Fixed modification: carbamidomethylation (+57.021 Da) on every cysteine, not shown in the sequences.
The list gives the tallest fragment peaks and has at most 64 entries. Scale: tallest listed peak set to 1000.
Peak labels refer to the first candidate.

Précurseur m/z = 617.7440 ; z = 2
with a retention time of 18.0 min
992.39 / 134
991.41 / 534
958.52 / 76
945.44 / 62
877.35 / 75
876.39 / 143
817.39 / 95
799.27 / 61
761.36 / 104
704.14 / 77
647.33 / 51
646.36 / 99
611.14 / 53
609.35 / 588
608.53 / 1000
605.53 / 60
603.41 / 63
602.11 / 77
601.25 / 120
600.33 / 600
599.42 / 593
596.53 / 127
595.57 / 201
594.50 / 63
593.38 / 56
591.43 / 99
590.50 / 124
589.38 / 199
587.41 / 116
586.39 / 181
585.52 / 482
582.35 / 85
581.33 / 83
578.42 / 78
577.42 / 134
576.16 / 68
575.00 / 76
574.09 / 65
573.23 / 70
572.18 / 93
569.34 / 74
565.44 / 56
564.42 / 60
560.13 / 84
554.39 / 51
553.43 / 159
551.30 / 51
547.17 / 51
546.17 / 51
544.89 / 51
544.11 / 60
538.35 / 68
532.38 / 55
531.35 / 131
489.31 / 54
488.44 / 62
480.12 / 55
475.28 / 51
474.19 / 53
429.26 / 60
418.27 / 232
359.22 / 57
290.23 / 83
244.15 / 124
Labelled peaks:
  290.23 y2
  418.27 y3
  531.35 y4
  646.36 y5
  761.36 y6
  876.39 y7
  991.41 y8
  244.15 b2
  359.22 b3
  474.19 b4
  704.14 b6
  817.39 b7
  945.44 b8
  572.18 b5-NH3
  799.27 b7-H2O
  608.53 prec-H2O 2+
  532.38 y4 13C
  647.33 y5 13C
  877.35 y7 13C
  992.39 y8 13C
Match: DQDDDDIQDR (very high, 99%)
Modified residues: none
Precursor error: -0.9 ppm
Intensity explained: 37%
Bond coverage: 7 of 9
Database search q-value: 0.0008
Neutral mass: 1233.473 Da

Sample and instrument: Conditions of this sample: run type: standard; material: synthetic tryptic peptide pool. The instrument was Orbitrap Fusion ETD, and the fragmentation method was CID. The fragment scans are low resolution (about ±0.5 m/z). These are synthetic peptides, not a digest.